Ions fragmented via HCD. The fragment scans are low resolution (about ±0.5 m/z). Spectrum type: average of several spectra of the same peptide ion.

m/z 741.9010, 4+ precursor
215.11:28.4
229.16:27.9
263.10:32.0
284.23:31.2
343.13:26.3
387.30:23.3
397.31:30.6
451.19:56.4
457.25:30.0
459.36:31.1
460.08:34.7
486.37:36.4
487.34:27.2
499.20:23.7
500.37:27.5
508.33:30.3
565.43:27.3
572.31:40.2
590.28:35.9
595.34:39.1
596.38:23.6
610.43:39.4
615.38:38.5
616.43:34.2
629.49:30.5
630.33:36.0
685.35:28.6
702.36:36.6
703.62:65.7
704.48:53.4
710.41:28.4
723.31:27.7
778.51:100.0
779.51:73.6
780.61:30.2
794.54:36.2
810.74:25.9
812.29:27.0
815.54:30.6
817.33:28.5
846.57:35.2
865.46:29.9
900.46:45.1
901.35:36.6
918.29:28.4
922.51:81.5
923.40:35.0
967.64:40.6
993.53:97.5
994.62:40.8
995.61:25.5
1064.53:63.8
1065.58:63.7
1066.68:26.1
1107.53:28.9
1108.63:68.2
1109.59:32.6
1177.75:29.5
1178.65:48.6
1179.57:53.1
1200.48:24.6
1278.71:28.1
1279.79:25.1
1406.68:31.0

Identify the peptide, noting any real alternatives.
QC(cam)STLLNTIELATLGATLAAGGVNPLTHK [99%]

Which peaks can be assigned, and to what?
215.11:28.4 none
229.16:27.9 none
263.10:32.0 none
284.23:31.2 y2
343.13:26.3 none
387.30:23.3 none
397.31:30.6 none
451.19:56.4 none
457.25:30.0 none
459.36:31.1 none
460.08:34.7 none
486.37:36.4 none
487.34:27.2 none
499.20:23.7 none
500.37:27.5 none
508.33:30.3 none
565.43:27.3 none
572.31:40.2 none
590.28:35.9 b5
595.34:39.1 y5
596.38:23.6 none
610.43:39.4 none
615.38:38.5 none
616.43:34.2 none
629.49:30.5 none
630.33:36.0 none
685.35:28.6 b6-H2O
702.36:36.6 none
703.62:65.7 none
704.48:53.4 none
710.41:28.4 none
723.31:27.7 b13++
778.51:100.0 none
779.51:73.6 none
780.61:30.2 none
794.54:36.2 none
810.74:25.9 y17++
812.29:27.0 none
815.54:30.6 none
817.33:28.5 b7
846.57:35.2 y18++
865.46:29.9 y8
900.46:45.1 b8-H2O
901.35:36.6 none
918.29:28.4 b8
922.51:81.5 y9
923.40:35.0 y9 iso1
967.64:40.6 y20++
993.53:97.5 y10
994.62:40.8 y10 iso1
995.61:25.5 none
1064.53:63.8 y11
1065.58:63.7 none
1066.68:26.1 none
1107.53:28.9 none
1108.63:68.2 none
1109.59:32.6 none
1177.75:29.5 y12
1178.65:48.6 none
1179.57:53.1 none
1200.48:24.6 none
1278.71:28.1 y13
1279.79:25.1 y13 iso1
1406.68:31.0 y15

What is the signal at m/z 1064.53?
The ion at m/z 1064.53 is y11, corresponding to the last 11 residues (AAGGVNPLTHK), charge 1+.

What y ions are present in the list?
y2, y5, y8, y9, y10, y11, y12, y13, y15, y17, y18 and y20.

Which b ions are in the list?
b5, b7, b8 and b13.

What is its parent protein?
Glutaminase 1 (glsA1, P77454), residues 195 to 223.